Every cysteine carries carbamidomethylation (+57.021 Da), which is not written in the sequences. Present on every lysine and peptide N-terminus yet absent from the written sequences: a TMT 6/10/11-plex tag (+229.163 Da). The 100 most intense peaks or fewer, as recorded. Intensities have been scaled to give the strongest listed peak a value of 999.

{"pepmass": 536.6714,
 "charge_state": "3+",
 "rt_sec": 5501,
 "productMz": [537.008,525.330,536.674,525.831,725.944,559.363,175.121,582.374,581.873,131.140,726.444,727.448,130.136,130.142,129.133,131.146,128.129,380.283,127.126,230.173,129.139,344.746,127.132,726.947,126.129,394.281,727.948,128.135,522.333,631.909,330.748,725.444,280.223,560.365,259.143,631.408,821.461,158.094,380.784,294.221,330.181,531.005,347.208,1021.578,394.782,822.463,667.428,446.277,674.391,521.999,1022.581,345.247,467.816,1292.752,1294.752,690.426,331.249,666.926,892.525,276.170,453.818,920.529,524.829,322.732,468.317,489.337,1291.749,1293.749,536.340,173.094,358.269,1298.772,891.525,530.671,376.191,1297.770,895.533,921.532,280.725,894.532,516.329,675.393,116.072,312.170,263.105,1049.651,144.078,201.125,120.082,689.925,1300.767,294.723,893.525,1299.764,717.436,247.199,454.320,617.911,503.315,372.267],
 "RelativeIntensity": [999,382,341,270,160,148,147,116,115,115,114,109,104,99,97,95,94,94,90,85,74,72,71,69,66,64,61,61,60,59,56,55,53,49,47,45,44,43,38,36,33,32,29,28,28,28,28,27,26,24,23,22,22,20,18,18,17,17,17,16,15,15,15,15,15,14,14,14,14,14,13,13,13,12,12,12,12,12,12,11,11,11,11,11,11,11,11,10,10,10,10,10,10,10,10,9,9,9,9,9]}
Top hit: KTVFDLVATR
Match confidence: 99%
Modifications: only the fixed ones; Chemical formula: C68[13C]8H128N16[15N]2O19; Calculated mass: 1606.9812 Da; Backbone bonds with an ion: 9 of 9; Taxon: Desulfitobacterium hafniense; Order taken from the database: none
Explained peaks: y1 at 175.12, y2 at 276.17, y3 at 347.21, y4 at 446.28, y5 at 559.36, y6 at 674.39, y7 at 821.46, y8 at 920.53, y9 at 1021.58, b1(2+) at 294.22, b2(2+) at 344.75, b3(2+) at 394.28, b4(2+) at 467.82, b5 at 1049.65, b5(2+) at 525.33, b6(2+) at 581.87, b7(2+) at 631.41, b8(2+) at 666.93, y1-17 at 158.09, y2-17 at 259.14, y3-17 at 330.18, b5-18(2+) at 516.33, prec-18(3+) at 530.67, prec(3+) at 536.67, int(AT) at 173.09, int(TV) at 201.13, int(FD) at 263.11, int(FDL) at 376.19, immonium F at 120.08, cleaved tag at 230.17, tag reporter at 126.13, tag reporter at 127.13, tag reporter at 127.13, tag reporter at 128.13, tag reporter at 128.14, tag reporter at 129.13, tag reporter at 129.14, tag reporter at 130.14, tag reporter at 130.14, tag reporter at 131.14, tag reporter at 131.15, b1(2+) 13C at 294.72, b2(2+) 13C at 345.25, b3(2+) 13C at 394.78, b4(2+) 13C at 468.32, b5(2+) 13C at 525.83, y5 13C at 560.37, b6(2+) 13C at 582.37, b7(2+) 13C at 631.91, b8(2+) 13C at 667.43, y6 13C at 675.39, y7 13C at 822.46, y8 13C at 921.53, y9 13C at 1022.58

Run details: Sample species: Desulfitobacterium hafniense DCB-2. Experimental condition: strain: DCB-2; material: cells; extract: OFF-Gel peptide fraction; fraction: 12. Digestion enzyme: trypsin. Fragmentation was carried out by HCD, with Orbitrap Fusion Lumos as the instrument.